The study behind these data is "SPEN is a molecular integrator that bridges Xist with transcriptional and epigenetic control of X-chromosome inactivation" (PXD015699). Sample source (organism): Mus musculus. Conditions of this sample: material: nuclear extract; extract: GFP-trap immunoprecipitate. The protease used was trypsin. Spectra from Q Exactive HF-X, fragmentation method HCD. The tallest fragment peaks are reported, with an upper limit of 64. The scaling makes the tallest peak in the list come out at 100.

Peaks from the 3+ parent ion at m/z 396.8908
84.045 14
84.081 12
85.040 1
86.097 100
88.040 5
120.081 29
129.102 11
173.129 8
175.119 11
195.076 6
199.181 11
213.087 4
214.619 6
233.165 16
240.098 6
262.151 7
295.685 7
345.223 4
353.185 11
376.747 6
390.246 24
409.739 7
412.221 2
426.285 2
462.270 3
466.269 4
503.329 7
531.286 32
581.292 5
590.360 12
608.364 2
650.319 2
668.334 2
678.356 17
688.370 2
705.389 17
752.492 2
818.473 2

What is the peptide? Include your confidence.
QELIDSISRK, near certain, 99%

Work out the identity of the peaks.
84.045  imm E-H2O
84.081  imm K-NH3
86.097  imm L/I
88.040  imm D
129.102  y1-H2O
240.098  b2-H2O
295.685  y5(2+)
353.185  b3-H2O
390.246  y3
409.739  y7(2+)
466.269  b4-H2O
503.329  y4
581.292  b5-H2O
590.360  y5
705.389  y6
818.473  y7